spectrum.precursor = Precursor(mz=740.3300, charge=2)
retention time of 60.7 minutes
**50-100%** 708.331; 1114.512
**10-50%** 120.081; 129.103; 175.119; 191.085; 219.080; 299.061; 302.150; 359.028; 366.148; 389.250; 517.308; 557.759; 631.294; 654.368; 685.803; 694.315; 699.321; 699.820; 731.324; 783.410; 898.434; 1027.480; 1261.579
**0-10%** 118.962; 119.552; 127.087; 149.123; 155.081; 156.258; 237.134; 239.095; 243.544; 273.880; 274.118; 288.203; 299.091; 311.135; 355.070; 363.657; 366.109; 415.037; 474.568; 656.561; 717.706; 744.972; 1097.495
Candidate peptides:
#1 M(+15.99)AFSEDEHQTLR, 0.99
PTMs: oxidation on M1
Precursor mass error: -0.4 ppm
Share of listed intensity explained: 71%
Cleavages seen: 10 of 11
Order not shown by the fragments: M1-A2
Identified fragments: imm. F = 120.08 | b2-CH4SO = 155.08 | y1 = 175.12 | a2 = 191.09 | b2 = 219.08 | y2 = 288.20 | b3-CH4SO = 302.15 | b3 = 366.15 | y3 = 389.25 | y4 = 517.31 | y9++ = 557.76 | y10++ = 631.29 | y5 = 654.37 | prec-CH4SO++ = 708.33 | prec-H2O++ = 731.32 | y6 = 783.41 | y7 = 898.43 | y8 = 1027.48 | y9-NH3 = 1097.50 | y9 = 1114.51 | y10 = 1261.58

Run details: Species sampled: Drosophila melanogaster. Experimental condition: strain: S2R+; material: cells; genotype: control knockdown (lacZ dsRNA). Proteolysis was carried out with trypsin. MS instrument: Q Exactive Plus | fragmentation: HCD.